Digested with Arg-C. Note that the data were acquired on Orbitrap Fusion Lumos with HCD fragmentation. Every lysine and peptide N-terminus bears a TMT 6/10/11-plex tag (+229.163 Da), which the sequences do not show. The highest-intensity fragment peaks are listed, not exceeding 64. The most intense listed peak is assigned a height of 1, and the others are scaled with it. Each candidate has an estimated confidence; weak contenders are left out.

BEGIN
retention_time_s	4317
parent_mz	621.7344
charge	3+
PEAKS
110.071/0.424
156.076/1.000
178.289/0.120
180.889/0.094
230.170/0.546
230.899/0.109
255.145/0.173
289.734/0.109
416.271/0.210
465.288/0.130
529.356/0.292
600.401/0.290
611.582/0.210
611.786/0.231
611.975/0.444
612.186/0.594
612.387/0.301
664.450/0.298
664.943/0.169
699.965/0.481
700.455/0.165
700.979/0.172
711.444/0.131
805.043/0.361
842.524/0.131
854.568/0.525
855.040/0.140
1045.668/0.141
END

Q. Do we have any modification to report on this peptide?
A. No, there is none to report.

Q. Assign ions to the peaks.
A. 156.076 [y1] | 230.170 [tag ion] | 854.568 [b12(2+)] | 699.965 [b9(2+)] | 110.071 [immonium H] | 664.450 [b8(2+)] | 529.356 [b3] | 600.401 [b7(2+)] | 416.271 [b2] | 255.145 [y2] | 465.288 [y4]

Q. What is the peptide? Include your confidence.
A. SVLISLKQAPLVH (0.99)

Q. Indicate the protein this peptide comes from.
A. Clathrin light chain A (CLTA, P09496, Homo sapiens), residues 236 to 248; number of other genes with the same peptide: 1.

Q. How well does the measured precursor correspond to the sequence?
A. From the calculated m/z, 621.7326, an error of +2.9 ppm follows.

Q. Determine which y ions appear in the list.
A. y1, y2 and y4.

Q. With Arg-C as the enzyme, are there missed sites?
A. No missed cleavages.